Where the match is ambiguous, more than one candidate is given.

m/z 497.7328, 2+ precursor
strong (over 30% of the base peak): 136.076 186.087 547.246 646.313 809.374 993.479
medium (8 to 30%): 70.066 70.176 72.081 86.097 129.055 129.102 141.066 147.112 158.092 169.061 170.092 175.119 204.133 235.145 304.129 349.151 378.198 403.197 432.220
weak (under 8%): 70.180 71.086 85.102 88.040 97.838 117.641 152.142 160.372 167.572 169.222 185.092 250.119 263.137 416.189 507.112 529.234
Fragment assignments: V immonium at 72.081 | D immonium at 88.040 | y1-H2O at 129.102 | Y immonium at 136.076 | y1 at 147.112 | a2 at 158.092 | b2-NH3 at 169.061 | b2 at 186.087 | y2 at 204.133 | internal YV-CO at 235.145 | internal YV at 263.137 | b3 at 349.151 | y4 at 432.220 | y5-H2O at 529.234 | y5 at 547.246 | y6 at 646.313 | y7 at 809.374
Leading candidate: ANYVDNNGK (confidence 99%)
Modified residues: none
Elemental formula: C41H63N13O16
Monoisotopic mass: 993.4516 Da
Precursor error: -0.5 ppm
Matched intensity: 64%
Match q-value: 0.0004
Order not fixed by the main ion series: A1-N2

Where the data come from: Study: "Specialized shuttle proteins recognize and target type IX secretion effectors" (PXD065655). Sample: Flavobacterium johnsoniae. Cells cross-linked with DSSO, lysed in DDM, anti-GFP agarose pull-down, short SDS-PAGE stacking, in-gel trypsin digest; nanoLC C18 50 cm, Q Exactive Plus, data-dependent top-10 HCD, label-free quantification. The sample: strain: CJ1827 (streptomycin-resistant derivative of ATCC 17061); material: cell lysate; medium: Casitone Yeast Extract (CYE); extract: anti-GFP co-immunoprecipitation after DSSO cross-linking. The enzyme used for digestion was trypsin. The spectra were recorded on Q Exactive Plus. Where isotope peaks gave a fragment's charge, it was converted to its singly charged m/z.